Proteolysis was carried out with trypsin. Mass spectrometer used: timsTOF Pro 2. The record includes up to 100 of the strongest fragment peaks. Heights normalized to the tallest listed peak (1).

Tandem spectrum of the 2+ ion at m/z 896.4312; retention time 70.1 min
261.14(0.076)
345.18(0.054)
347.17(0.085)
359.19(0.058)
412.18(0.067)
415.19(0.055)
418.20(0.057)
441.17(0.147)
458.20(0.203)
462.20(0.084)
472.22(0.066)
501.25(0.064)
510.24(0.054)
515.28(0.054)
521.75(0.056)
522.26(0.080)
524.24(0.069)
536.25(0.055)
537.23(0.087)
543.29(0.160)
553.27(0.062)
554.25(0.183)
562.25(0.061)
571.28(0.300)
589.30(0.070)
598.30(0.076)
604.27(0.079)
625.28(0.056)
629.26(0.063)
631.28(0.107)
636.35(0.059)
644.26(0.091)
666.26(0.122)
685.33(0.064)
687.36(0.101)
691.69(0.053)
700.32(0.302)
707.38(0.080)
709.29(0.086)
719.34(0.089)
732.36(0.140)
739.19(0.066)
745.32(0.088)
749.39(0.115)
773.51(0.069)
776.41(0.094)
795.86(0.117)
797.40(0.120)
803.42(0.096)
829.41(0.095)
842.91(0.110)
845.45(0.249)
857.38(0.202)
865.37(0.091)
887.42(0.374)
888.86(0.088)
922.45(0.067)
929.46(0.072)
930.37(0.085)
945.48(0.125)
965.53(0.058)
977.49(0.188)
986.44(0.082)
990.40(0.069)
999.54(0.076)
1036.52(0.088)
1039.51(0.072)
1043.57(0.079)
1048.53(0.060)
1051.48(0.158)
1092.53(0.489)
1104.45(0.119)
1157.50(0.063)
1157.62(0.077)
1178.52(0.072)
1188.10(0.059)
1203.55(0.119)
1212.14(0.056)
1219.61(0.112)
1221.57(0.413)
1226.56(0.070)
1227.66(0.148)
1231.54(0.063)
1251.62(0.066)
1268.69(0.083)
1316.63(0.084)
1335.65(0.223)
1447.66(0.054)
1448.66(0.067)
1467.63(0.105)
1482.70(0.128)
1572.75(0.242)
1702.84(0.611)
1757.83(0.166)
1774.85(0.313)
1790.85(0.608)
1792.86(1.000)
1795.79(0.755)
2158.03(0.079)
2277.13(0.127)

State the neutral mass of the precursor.
1790.848 Da, obtained as 2 × (m/z − 1.00728).

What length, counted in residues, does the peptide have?
15 amino acid residues.

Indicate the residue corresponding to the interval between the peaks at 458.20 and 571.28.
Delta = 113.08; match: leucine or isoleucine (L/I) (residue mass 113.08).

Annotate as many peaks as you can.
b4-NH3 at 441.17, b4 at 458.20, y4 at 522.26, a5 at 543.29, b5-H2O at 553.27, b5-NH3 at 554.25, b5 at 571.28, b6 at 700.32, y6-NH3 at 732.36, y6 at 749.39, y7-NH3 at 845.45, parent-H2O++ at 887.42, b8 at 930.37, y8 at 977.49, y9 at 1092.53, b10 at 1157.50, y10-H2O at 1203.55, y10 at 1221.57, y11-H2O at 1316.63, y13-H2O at 1572.75

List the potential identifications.
SNQQLEN(+0.98)DLNLM(+15.99)DIK (99%)

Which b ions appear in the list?
b4, b5, b6, b8 and b10.

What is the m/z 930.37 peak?
For m/z 930.37, the assignment is b8: the first 8 residues (SNQQLEND), charge 1+.